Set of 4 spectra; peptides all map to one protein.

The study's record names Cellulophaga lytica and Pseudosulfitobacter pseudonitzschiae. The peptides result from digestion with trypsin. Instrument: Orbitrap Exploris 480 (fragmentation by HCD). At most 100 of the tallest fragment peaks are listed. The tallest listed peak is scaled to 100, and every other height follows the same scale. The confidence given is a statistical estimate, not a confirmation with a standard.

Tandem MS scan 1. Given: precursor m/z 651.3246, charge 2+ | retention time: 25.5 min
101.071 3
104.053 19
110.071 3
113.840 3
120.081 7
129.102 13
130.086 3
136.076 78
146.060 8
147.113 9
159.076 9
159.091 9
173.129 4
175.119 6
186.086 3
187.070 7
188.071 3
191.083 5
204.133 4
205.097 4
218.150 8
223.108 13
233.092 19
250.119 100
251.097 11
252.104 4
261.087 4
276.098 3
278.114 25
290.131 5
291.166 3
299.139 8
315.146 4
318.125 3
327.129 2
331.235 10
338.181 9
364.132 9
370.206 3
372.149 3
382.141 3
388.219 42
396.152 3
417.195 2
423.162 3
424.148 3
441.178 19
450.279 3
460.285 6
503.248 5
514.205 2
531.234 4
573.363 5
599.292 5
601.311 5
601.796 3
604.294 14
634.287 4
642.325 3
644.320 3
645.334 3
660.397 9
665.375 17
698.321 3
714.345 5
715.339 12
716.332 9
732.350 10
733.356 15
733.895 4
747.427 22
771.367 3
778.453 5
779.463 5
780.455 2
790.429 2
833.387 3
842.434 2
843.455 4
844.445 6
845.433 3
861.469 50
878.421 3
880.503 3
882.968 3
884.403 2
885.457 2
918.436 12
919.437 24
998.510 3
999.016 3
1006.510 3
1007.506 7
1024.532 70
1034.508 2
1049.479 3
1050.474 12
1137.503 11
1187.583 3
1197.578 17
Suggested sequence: NYYNSSLELAK
Reliability: high
Fragment annotation: 250.119 a2+ | 136.076 Y immonium | 1024.532 y9+ | 861.469 y8+ | 278.114 b2+ | 747.427 y7+ | 441.178 b3+ | 129.102 y1-H2O+ | 331.235 y3+ | 147.113 y1+ | 660.397 y6+ | 218.150 y2+ | 1007.506 y9-NH3+ | 844.445 y8-NH3+ | 573.363 y5+ | 843.455 y8-H2O+ | 261.087 b2-NH3+ | 130.086 y1-NH3+ | 424.148 b3-NH3+ | 417.195 internal SSLE
Looks chimeric with: YSMWQTDPSGK, 2+, precursor 650.29. Ions: 204.133 y2+ | 291.166 y3+ | 382.141 b3+ | 388.219 y4+ | 503.248 y5+ | 604.294 y6+ | 732.350 y7+ | 918.436 y8+ | 1049.479 y9+

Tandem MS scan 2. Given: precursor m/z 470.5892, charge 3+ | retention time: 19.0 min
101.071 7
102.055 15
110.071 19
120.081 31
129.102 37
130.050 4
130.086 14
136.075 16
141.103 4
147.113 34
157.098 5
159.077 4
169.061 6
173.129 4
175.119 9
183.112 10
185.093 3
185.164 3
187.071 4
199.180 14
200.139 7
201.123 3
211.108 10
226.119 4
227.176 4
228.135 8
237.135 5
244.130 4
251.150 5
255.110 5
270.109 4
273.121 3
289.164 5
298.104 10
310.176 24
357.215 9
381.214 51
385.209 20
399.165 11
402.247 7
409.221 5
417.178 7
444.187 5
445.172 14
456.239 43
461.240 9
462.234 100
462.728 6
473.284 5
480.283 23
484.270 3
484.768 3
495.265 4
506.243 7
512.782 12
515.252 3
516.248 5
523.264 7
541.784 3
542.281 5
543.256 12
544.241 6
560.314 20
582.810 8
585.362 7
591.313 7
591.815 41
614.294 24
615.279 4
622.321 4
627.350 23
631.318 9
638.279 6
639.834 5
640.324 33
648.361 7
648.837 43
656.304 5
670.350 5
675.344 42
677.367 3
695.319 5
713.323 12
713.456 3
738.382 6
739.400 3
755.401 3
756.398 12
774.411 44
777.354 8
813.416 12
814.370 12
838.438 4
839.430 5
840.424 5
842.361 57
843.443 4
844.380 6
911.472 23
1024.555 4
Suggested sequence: LNGTLHVDSAINR
Reliability: high
Fragment annotation: 774.411 y7+ | 648.837 y12++ | 456.239 y8++ | 675.344 y6+ | 591.815 y11++ | 640.324 y12-NH3++ | 911.472 y8+ | 560.314 y5+ | 110.071 H immonium | 512.782 y9++ | 756.398 y7-H2O+ | 211.108 b2-NH3+ | 175.119 y1+ | 228.135 b2+ | 582.810 y11-H2O++ | 200.139 a2+ | 402.247 y3+ | 639.834 y12-H2O++ | 473.284 y4+ | 409.221 internal GTLH | 255.110 internal NGT-H2O | 289.164 y2+ | 1024.555 y9+ | 273.121 internal NGT
Looks chimeric with: QGEFVAYK, 2+, precursor 471.24. Ions: 147.113 y1+ | 310.176 y2+ | 381.214 y3+ | 480.283 y4+ | 627.350 y5+ | 813.416 y7+

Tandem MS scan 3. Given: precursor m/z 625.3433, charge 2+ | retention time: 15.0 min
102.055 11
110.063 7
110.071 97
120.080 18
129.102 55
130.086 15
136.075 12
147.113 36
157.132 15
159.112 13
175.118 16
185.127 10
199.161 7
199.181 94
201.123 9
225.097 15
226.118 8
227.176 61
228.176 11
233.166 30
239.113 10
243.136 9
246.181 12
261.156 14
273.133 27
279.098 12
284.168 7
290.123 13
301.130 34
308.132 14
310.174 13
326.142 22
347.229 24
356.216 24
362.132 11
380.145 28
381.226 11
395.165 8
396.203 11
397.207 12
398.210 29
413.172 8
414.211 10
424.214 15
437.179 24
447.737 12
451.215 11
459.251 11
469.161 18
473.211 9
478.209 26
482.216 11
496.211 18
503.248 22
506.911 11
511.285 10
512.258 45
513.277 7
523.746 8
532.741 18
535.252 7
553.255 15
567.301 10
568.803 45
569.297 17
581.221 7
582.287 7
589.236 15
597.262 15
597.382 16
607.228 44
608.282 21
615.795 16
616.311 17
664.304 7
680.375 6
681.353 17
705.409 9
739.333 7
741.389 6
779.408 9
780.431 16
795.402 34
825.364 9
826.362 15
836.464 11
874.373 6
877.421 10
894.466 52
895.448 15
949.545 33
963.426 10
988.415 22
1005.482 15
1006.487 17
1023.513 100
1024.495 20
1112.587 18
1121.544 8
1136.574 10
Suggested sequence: LLEVNKEYNK
Reliability: high
Fragment annotation: 1023.513 y8+ | 199.181 a2+ | 227.176 b2+ | 129.102 y1-H2O+ | 894.466 y7+ | 568.803 y9++ | 512.258 y8++ | 147.113 y1+ | 795.402 y6+ | 398.210 y6++ | 356.216 b3+ | 503.248 y8-H2O++ | 681.353 y5+ | 1006.487 y8-NH3+ | 130.086 y1-NH3+ | 424.214 y3+ | 553.255 y4+ | 1005.482 y8-H2O+ | 261.156 y2+ | 136.075 Y immonium | 447.737 y7++ | 102.055 E immonium | 1136.574 y9+ | 535.252 y4-H2O+

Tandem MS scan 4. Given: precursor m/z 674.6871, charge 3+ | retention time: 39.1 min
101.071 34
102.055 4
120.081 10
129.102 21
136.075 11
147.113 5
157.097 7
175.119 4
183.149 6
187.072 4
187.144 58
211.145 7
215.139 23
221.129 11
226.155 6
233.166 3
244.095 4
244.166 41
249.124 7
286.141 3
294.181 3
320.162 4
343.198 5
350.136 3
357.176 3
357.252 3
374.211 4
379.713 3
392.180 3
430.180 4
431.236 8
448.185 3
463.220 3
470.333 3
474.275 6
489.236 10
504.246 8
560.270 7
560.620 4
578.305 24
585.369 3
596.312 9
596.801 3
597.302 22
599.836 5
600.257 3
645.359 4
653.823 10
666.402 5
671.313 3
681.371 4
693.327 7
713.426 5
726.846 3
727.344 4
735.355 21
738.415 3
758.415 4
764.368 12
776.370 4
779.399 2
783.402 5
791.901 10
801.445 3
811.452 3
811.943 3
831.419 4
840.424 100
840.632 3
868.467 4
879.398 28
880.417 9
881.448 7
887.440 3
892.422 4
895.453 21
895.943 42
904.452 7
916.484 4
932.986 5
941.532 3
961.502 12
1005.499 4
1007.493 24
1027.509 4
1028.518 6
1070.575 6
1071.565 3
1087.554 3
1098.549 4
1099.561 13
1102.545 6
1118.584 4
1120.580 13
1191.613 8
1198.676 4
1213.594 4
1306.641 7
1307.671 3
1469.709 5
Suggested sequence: TLQPLYDALKDADFGAQR
Reliability: fairly high
Fragment annotation: 840.424 y15++ | 187.144 a2+ | 895.943 y16-NH3++ | 101.071 Q immonium | 879.398 y8+ | 1007.493 y9+ | 578.305 y5+ | 215.139 b2+ | 895.453 y16-H2O++ | 735.355 y13++ | 1120.580 y10+ | 764.368 y7+ | 136.075 Y immonium | 120.081 F immonium | 653.823 y12++ | 489.236 internal PLYD | 791.901 y14++ | 596.312 y11++ | 1191.613 y11+ | 504.246 y9++ | 431.236 y4+ | 211.145 internal PL | 1306.641 y12+ | 560.270 internal PLYDA | 693.327 y6+ | 904.452 y16++ | 183.149 internal PL-CO | 343.198 b3+ | 1469.709 y13+ | 831.419 b7+ | 175.119 y1+ | 560.620 y15+++ | 187.072 internal DA | 727.344 y13-NH3++ M+1 | 374.211 y3+ | 726.846 y13-NH3++ | 350.136 internal YDA | 463.220 internal LYDA | 392.180 internal LYD
Looks chimeric with: VGENFLYKEDIQDLIPK, 3+, precursor 674.36. Ions: 147.113 y1+ | 157.097 b2+ | 244.166 y2+ | 286.141 b3+ | 357.252 y3+ | 470.333 y4+ | 941.532 y8+ | 1070.575 y9+ | 1198.676 y10+

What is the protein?
Oxygen sensor histidine kinase NreB (Celly_2030, F0RDU1, Cellulophaga lytica).

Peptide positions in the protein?
TLQPLYDALKDADFGAQR (60-77), NYYNSSLELAK (223-233), LLEVNKEYNK (251-260), LNGTLHVDSAINR (633-645).

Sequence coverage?
Coverage = 52/663 residues = 8%.